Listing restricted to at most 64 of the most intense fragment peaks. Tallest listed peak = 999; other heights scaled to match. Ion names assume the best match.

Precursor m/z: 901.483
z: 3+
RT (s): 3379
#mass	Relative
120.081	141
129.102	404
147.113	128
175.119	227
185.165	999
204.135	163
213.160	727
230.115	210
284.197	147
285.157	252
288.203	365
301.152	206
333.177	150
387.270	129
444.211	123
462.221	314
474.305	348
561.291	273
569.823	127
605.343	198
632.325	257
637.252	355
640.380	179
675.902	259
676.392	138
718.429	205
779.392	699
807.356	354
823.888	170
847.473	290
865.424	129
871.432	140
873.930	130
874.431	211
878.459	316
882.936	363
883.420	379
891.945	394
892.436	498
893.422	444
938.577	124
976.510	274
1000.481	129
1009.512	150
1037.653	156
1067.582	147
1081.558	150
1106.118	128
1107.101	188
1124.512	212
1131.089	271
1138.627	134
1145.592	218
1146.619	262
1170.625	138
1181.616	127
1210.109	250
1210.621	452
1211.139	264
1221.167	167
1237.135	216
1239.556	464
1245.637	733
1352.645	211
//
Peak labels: 185.165 -> a2; 1245.637 -> y24^2+; 213.160 -> b2; 779.392 -> y7; 1239.556 -> y11; 129.102 -> y1-18; 882.936 -> y16^2+; 878.459 -> y8; 462.221 -> y4; 847.473 -> b17^2+; 561.291 -> y5; 1131.089 -> y21^2+; 675.902 -> b14^2+; 632.325 -> y6; 1210.109 -> y23^2+; 1237.135 -> y24-17^2+; 1124.512 -> y10; 1352.645 -> y12; 874.431 -> y16-17^2+; 230.115 -> int. AGT; 640.380 -> b13^2+; 204.135 -> y2; 1037.653 -> b11; 333.177 -> y3; 1009.512 -> y9; 284.197 -> b3; 120.081 -> Imm-F; 873.930 -> y16-18^2+; 147.113 -> y1; 1181.616 -> y22^2+; 938.577 -> b10; 444.211 -> y4-18
Candidate peptides:
#1 VLAGTGALRVVQNAIDDMVFAVEEGK 0.99
Bond coverage: 19 of 25
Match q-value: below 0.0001
Source protein: F420-dependent methylenetetrahydromethanopterin dehydrogenase (mtd, Q6M099)
Position in protein: 143-168
Observed mass: 2701.427 Da
Order taken from the database: V1-L2, G6-V10, Q12-N13

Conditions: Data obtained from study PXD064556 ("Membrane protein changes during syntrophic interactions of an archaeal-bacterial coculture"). Species listed for the study: Nitratidesulfovibrio vulgaris str. Hildenborough and Methanococcus maripaludis S2. Experimental condition: treatment: monoculture; material: whole cells; medium: CCMA medium, anaerobic, 37 °C; time: stationary phase. Proteins were proteolysed with trypsin. Tandem mass spectra were obtained on Orbitrap Exploris 480 by means of HCD fragmentation.